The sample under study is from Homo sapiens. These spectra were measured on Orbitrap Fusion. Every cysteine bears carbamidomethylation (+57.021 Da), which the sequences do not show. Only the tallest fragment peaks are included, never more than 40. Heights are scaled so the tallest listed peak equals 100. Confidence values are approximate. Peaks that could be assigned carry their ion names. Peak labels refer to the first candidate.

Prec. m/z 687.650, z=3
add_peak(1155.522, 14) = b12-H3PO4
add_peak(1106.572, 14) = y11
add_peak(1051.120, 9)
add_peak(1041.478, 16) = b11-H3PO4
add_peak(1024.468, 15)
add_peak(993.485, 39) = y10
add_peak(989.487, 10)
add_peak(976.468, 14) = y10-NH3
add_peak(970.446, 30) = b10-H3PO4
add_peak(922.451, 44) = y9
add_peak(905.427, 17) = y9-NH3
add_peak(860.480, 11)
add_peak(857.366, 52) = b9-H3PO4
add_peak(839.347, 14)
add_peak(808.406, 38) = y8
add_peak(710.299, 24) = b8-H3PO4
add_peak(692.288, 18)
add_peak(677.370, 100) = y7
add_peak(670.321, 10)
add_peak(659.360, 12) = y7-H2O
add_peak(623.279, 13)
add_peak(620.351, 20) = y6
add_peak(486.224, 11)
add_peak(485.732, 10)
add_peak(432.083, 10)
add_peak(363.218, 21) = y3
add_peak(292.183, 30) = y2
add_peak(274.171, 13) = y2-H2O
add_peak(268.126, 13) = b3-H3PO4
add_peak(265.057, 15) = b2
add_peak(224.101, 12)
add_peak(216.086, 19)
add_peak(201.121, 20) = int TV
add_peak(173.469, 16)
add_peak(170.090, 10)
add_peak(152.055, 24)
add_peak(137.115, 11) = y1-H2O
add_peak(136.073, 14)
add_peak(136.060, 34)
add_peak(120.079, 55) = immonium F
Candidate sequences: {"S(ph)PTGPSNSFLANMGGTVAHK(+8)": 0.80, "SPTGPS(ph)NSFLANMGGTVAHK(+8)": 0.10}
Localization is not certain.
Measured neutral mass: 2059.928 Da